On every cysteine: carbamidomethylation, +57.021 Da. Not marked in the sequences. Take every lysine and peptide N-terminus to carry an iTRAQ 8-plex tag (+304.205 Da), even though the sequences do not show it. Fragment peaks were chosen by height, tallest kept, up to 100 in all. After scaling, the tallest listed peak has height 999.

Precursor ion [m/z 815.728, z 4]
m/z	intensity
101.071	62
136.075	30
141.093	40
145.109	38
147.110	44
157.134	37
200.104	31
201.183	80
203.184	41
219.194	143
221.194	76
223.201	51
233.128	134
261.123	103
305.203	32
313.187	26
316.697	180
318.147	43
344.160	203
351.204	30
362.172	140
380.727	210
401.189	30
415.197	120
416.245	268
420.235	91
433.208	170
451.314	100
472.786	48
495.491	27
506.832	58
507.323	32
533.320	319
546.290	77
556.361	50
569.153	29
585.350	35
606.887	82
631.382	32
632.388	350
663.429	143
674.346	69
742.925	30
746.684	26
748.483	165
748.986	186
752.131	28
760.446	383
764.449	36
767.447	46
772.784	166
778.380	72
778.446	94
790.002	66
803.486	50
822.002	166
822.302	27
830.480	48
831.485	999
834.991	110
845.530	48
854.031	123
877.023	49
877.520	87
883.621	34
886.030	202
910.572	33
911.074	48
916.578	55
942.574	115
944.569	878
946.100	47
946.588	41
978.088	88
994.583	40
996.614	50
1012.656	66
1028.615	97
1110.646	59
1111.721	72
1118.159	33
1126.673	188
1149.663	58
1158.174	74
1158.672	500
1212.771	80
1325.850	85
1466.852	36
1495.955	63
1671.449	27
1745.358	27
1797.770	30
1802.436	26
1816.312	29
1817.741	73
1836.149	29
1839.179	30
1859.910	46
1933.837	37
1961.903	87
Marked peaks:
y(1): 451.314
y(2): 883.621
y(3): 1012.656
y(3)++: 506.832
y(4): 1111.721
y(4)++: 556.361
y(5): 1212.771
y(5)++: 606.887
y(6): 1325.850
y(6)++: 663.429
y(8): 1495.955
y(8)++: 748.483
y(9)++: 822.002
y(10)++: 886.030
y(11)++: 942.574
y(12)++: 978.088
y(13)++: 1028.615
y(15)++: 1158.672
y(15)+++: 772.784
b(1): 420.235
b(2): 533.320
b(3): 632.388
b(4): 760.446
b(5): 831.485
b(6): 944.569
y(9)-CH4SO++: 790.002
y(10)-CH4SO++: 854.031
y(10)-H2O++: 877.023
y(10)-NH3++: 877.520
y(11)-CH4SO++: 910.572
y(12)-CH4SO++: 946.100
y(13)-CH4SO++: 996.614
y(15)-CH4SO++: 1126.673
y(15)-H2O++: 1149.663
a(5): 803.486
a(6): 916.578
QA internal: 200.104
PY-CO internal: 233.128
PY internal: 261.123
QAI internal: 313.187
M(ox)GL internal: 318.147
PYT-H2O internal: 344.160
PYT internal: 362.172
PYTA internal: 433.208
PYTAI internal: 546.290
PYTAIQ internal: 674.346
Imm-Q: 101.071
Imm-Y: 136.075
y(8)++ M+1: 748.986
y(11)-CH4SO++ M+1: 911.074
y(12)-CH4SO++ M+1: 946.588
Interpretation: DLVQAIPYTAIQM(ox)GLLTVEKK, 0.99
Share of listed intensity explained: 72%; Backbone bonds with an ion: 18 of 20; Measured neutral mass: 3258.883 Da; Order taken from the database: P7-Y8, G14-L15

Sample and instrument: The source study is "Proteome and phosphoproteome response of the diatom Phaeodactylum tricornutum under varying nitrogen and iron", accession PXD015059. Source species: Phaeodactylum tricornutum. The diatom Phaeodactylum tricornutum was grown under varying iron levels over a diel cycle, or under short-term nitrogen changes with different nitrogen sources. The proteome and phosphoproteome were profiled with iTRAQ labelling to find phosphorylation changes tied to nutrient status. Conditions of this sample: material: cells; fraction: fraction 4. Instrument | LTQ Orbitrap Velos.